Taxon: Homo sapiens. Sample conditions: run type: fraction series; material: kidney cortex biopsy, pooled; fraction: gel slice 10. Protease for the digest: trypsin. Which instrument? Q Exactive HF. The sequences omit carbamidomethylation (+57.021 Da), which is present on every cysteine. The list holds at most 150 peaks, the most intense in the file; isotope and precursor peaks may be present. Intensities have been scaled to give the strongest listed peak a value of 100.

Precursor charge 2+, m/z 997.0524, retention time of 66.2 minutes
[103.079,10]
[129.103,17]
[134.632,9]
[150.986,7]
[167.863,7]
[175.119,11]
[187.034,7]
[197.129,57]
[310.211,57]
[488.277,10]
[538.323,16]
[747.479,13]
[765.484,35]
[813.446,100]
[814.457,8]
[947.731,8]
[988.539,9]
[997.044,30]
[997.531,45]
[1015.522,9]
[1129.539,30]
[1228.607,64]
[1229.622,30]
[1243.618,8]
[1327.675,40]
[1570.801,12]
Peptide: (+26)-LGILDKVVNSDPVEEAIR (probable, 90%)
Mods: an acetaldehyde adduct on the N-terminus | Calculated monoisotopic mass: 1992.0892 Da | Precursor error: +0.5 ppm | Bonds covered: 11 of 17 | Stretches of unproven order: L1-G2, S10-D11, P12-E14, E15-I17
What each peak is: 175.119 -> y1, 197.129 -> b2, 310.211 -> b3, 488.277 -> y4, 538.323 -> b5, 747.479 -> b7-H2O, 765.484 -> b7, 813.446 -> y7, 814.457 -> y7 isotope, 988.539 -> p-NH3 2+, 997.044 -> p 2+, 1015.522 -> y9, 1129.539 -> y10, 1228.607 -> y11, 1327.675 -> y12, 1570.801 -> y14